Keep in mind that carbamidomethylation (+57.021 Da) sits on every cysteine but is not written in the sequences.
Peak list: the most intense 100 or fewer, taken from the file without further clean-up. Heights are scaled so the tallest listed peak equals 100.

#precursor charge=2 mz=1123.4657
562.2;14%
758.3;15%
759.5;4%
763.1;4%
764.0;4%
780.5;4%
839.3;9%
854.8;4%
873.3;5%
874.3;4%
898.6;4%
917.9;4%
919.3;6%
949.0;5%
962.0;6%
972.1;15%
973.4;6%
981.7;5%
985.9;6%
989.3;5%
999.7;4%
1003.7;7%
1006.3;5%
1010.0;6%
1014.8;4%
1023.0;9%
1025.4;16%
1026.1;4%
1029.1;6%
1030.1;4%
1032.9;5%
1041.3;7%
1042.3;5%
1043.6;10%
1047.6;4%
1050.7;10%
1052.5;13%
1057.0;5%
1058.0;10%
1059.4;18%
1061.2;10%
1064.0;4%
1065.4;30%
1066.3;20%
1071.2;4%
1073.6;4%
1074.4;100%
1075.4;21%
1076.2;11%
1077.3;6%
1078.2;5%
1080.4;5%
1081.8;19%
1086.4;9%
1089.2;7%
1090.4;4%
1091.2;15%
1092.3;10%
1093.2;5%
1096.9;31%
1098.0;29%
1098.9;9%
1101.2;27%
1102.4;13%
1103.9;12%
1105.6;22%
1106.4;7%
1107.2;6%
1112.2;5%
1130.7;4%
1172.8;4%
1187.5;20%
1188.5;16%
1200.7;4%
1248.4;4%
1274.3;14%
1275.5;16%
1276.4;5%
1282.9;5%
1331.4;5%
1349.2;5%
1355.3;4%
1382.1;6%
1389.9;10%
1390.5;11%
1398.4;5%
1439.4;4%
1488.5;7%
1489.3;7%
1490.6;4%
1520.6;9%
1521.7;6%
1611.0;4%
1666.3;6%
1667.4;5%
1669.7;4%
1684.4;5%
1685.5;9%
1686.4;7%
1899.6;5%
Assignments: 562.2 y5; 758.3 y7; 839.3 b7-H2O; 873.3 y8; 874.3 y8 13C; 972.1 b8 or y17++; 1041.3 b9-H2O; 1042.3 b9-H2O 13C; 1059.4 b9; 1187.5 y11; 1188.5 y11 13C; 1274.3 y12; 1355.3 b12-H2O; 1488.5 b13; 1520.6 y14; 1521.7 y14 13C; 1899.6 b17
Candidates, best first:
#1 AMTDCFMDSGPCDPVSQSLK [almost certain]
Calculated mass: 2244.9160 Da
Mass error: +0.4 ppm
Protein match: Chemosensory protein (A0A220K8M0)

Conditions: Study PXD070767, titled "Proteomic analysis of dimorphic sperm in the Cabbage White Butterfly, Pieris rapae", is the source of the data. Sample organism: Pieris rapae rapae. Digestion: trypsin. Data were collected with CID fragmentation on Orbitrap Fusion Lumos. The fragment scans are low resolution (about ±0.5 m/z).